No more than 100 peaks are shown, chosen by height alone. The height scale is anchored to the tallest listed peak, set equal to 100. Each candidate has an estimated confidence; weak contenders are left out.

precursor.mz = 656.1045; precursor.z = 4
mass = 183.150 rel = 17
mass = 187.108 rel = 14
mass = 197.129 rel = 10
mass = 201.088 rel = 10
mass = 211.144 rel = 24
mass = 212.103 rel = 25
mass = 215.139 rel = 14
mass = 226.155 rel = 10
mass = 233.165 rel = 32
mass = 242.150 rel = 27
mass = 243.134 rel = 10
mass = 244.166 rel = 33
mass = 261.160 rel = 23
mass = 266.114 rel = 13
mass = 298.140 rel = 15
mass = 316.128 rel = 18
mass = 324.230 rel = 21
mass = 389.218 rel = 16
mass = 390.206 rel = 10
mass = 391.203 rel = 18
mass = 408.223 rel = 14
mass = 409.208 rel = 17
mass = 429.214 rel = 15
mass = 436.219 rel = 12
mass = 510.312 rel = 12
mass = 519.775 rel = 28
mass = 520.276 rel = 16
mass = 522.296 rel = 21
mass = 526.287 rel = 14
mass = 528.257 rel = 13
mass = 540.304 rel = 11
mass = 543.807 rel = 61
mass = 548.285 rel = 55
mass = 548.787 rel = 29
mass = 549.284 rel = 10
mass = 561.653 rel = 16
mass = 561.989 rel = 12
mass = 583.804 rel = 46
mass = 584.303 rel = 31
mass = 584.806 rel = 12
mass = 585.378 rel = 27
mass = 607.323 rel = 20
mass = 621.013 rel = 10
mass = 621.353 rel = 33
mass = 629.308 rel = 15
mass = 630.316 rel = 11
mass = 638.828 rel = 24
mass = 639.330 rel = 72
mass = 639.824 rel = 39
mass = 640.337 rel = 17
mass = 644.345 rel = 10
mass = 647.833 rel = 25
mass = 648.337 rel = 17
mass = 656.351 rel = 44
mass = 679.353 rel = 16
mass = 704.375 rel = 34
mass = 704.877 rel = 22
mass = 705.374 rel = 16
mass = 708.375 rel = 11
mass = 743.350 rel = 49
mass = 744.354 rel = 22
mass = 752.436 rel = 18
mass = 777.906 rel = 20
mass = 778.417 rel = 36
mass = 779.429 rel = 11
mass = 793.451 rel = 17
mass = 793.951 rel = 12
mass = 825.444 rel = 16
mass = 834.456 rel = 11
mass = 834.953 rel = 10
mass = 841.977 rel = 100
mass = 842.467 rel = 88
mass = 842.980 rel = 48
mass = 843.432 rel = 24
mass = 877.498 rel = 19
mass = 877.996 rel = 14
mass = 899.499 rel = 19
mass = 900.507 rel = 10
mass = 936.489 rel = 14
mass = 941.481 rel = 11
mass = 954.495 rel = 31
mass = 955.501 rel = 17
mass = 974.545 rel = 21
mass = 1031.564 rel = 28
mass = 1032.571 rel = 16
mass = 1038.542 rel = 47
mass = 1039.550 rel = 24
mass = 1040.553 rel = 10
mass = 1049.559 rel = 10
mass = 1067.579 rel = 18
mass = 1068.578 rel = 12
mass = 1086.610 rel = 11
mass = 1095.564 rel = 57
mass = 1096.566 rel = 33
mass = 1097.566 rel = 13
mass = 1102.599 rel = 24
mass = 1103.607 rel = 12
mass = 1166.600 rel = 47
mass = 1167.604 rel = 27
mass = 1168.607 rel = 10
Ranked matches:
- VSEPLLWELFLQAGPVVNTHM(+15.99)PK | 99%
Modifications: oxidation on M21
Mass error: +6.3 ppm
Matched intensity: 62%
Bond coverage: 16 of 22
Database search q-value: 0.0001
Source protein: Splicing factor 3B subunit 4 (SF3B4, Q15427)
Position in protein: 24-46
Species: Homo sapiens
Order not shown by the fragments: V1-S2, E3-L5, L6-W7, P22-K23
Ion assignments:
y2 244.166
y3 391.203
y4 528.257
y5 629.308
y6 743.350
y8 941.481
y9 1038.542
y9^2+ 519.775
y10 1095.564
y10^2+ 548.285
y11 1166.600
y11^2+ 583.804
y12^2+ 647.833
y13^2+ 704.375
y14^2+ 777.906
y15^2+ 834.456
b2 187.108
b5 526.287
b7 825.444
b8 954.495
b9 1067.579
y2-H2O 226.155
y6-CH4SO 679.353
y7-CH4SO 778.417
y9-CH4SO 974.545
y10-CH4SO 1031.564
y11-CH4SO 1102.599
y12-H2O^2+ 638.828
b3-H2O 298.140
b8-H2O 936.489
b9-H2O 1049.559
int PL-CO 183.150
int PV 197.129
int PL 211.144
int EL-CO 215.139
int LF-CO 233.165
int LQ 242.150
int EL 243.134
int LF 261.160
int WE 316.128
int PLL 324.230
int FLQ 389.218
int ELF 390.206
int LWE 429.214
int PLLW 510.312
int PLLWEL 752.436
y9^2+ M+1 520.276
y10^2+ M+1 548.787
y10^2+ M+2 549.284
y11^2+ M+1 584.303
y11^2+ M+2 584.806
y5 M+1 630.316
y12^2+ M+1 648.337
y13^2+ M+1 704.877
y13^2+ M+2 705.374
y6 M+1 744.354
y15^2+ M+1 834.953
b8 M+1 955.501
y10-CH4SO M+1 1032.571
y9 M+1 1039.550
y9 M+2 1040.553
b9 M+1 1068.578
y10 M+1 1096.566
y10 M+2 1097.566
y11-CH4SO M+1 1103.607
y11 M+1 1167.604
y11 M+2 1168.607

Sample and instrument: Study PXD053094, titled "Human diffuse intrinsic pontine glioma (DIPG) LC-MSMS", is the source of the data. The material is from Homo sapiens. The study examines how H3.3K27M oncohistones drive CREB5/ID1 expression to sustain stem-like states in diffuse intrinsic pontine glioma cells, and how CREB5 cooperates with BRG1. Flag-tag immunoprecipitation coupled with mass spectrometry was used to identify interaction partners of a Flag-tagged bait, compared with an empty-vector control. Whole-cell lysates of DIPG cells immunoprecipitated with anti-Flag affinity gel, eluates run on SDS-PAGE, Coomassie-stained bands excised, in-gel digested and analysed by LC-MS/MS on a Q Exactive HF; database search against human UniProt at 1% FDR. Conditions of this sample: material: anti-Flag immunoprecipitate from whole-cell lysate; extract: Flag affinity pull-down, SDS-PAGE gel bands. Digestion enzyme: trypsin. Fragmentation: HCD; instrument: Q Exactive HF.